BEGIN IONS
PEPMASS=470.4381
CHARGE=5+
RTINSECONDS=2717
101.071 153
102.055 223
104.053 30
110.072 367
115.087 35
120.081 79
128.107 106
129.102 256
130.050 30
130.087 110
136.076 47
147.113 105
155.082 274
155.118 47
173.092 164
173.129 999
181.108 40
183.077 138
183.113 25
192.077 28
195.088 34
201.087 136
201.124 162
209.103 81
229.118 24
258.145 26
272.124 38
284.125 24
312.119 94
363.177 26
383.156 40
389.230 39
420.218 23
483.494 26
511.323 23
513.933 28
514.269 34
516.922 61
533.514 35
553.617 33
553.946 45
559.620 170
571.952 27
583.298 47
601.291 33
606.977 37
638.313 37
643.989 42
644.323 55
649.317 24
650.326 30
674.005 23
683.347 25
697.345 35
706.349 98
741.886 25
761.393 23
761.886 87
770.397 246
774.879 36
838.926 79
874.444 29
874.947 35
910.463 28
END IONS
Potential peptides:
* TVEAEAAHGTVTRHYRMYQK (highly likely)
Modifications: none | Precursor error: +2.1 ppm | Explained intensity: 72% | Bonds covered: 7 of 19 | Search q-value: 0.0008 | Source protein: Isocitrate dehydrogenase [NADP] cytoplasmic (Idh1, O88844) | Taxon: Mus musculus | Precursor neutral mass: 2347.154 Da | Order not shown by the fragments: T1-V2, E3-E5, T10-Q19
Peak labels: imm. Q (101.071); imm. E (102.055); imm. M (104.053); imm. H (110.072); y1-H2O (129.102); y1-NH3 (130.087); imm. Y (136.076); y1 (147.113); internal-EA-CO (173.092); a2 (173.129); internal-AH-CO (181.108); internal-EA-H2O (183.077); b2-H2O (183.113); internal-HG (195.088); internal-EA (201.087); b2 (201.124); internal-AH (209.103); internal-VE (229.118); y2-NH3 (258.145); internal-AEA (272.124); y12+++ (513.933); y12+++ M+1 (514.269); y13+++ (559.620); y14+++ (583.298); y15+++ (606.977); y11++ (741.886); y12-H2O++ (761.393); y12-NH3++ (761.886); y12++ (770.397); y13++ (838.926); y14++ (874.444); y14++ M+1 (874.947)

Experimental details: The sample analysed here came from Mus musculus. Experimental condition: fraction: SAX fraction pH 11. Digested with trypsin. Tandem mass spectra were obtained by HCD.